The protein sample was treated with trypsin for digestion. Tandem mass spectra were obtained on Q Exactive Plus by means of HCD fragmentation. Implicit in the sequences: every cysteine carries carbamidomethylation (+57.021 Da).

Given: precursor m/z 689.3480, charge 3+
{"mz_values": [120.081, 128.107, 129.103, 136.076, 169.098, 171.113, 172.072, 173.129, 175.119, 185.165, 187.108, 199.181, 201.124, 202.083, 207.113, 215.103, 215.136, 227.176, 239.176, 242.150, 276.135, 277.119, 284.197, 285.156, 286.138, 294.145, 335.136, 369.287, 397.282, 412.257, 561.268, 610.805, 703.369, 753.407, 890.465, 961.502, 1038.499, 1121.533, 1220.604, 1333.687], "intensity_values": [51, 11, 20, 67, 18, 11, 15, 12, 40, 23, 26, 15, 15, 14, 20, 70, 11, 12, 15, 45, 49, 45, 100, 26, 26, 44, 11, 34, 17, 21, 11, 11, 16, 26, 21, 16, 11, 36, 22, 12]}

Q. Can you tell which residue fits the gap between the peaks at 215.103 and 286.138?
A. Observed 71.035, residue mass 71.037, matched to alanine (A).

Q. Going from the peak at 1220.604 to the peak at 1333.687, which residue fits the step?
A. Peak-to-peak difference 113.083; matches leucine or isoleucine (L/I), residue mass 113.084.

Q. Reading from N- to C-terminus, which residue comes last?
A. R, arginine.

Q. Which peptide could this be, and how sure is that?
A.
  VDAYGNLLVCAHGFNFIR [99%]

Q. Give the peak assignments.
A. 120.081 -> F immonium, 136.076 -> Y immonium, 172.072 -> internal GN, 175.119 -> y_1, 187.108 -> a_2, 199.181 -> internal LL-CO, 215.103 -> b_2, 227.176 -> internal LL, 285.156 -> internal GNL, 286.138 -> b_3, 335.136 -> internal YGN, 561.268 -> y_9²⁺, 610.805 -> y_10²⁺, 753.407 -> y_6, 890.465 -> y_7, 961.502 -> y_8, 1121.533 -> y_9, 1220.604 -> y_10, 1333.687 -> y_11

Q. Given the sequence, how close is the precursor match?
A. The theoretical value, m/z 689.3474, yields a relative error of +0.9 ppm.

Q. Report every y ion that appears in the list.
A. y1, y6, y7, y8, y9, y10 and y11.

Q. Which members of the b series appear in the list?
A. b2 and b3.

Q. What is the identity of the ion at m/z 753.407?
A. m/z 753.407 = y_6; the last 6 residues (GFNFIR), charge 1+.